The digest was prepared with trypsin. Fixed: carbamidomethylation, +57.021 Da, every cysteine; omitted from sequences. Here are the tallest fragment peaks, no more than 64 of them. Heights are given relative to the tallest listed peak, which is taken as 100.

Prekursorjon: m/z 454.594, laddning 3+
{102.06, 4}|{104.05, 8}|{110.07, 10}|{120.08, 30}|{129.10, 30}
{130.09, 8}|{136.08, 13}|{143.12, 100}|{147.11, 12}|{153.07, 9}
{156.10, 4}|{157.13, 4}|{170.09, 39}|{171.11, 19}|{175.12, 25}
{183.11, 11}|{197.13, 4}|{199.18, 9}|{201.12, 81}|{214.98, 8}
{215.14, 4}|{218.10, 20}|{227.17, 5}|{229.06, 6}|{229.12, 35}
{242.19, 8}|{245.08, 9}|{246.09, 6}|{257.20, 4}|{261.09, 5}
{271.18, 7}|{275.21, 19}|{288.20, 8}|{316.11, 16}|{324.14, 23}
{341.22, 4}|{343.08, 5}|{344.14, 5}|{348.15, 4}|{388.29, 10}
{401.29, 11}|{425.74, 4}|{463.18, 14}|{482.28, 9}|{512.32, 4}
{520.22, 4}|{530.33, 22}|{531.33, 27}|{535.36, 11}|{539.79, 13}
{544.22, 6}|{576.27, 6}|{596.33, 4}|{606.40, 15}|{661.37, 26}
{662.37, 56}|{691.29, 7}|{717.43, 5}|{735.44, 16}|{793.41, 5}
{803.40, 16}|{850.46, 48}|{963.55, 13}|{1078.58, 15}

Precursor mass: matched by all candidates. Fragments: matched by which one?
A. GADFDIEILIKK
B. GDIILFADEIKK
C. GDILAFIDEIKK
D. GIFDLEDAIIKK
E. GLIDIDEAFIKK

(E)
Matched b and y ions per candidate: 3 for A, 8 for B, 5 for C, 5 for D and 14 for E.

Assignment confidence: secure, 99%
Explained peaks: immonium E 102.06, immonium F 120.08, y1-H2O 129.10, y1-NH3 130.09, a2 143.12, y1 147.11, b2 171.11, y2-H2O 257.20, y2 275.21, internal DEA 316.11, internal DID 344.14, internal EAF 348.15, y3 388.29, y7++ 425.74, internal DEAF 463.18, y8++ 482.28, y4 535.36, y9++ 539.79, y10++ 596.33, y5 606.40, y6-H2O 717.43, y6 735.44, y7 850.46, y8 963.55, y9 1078.58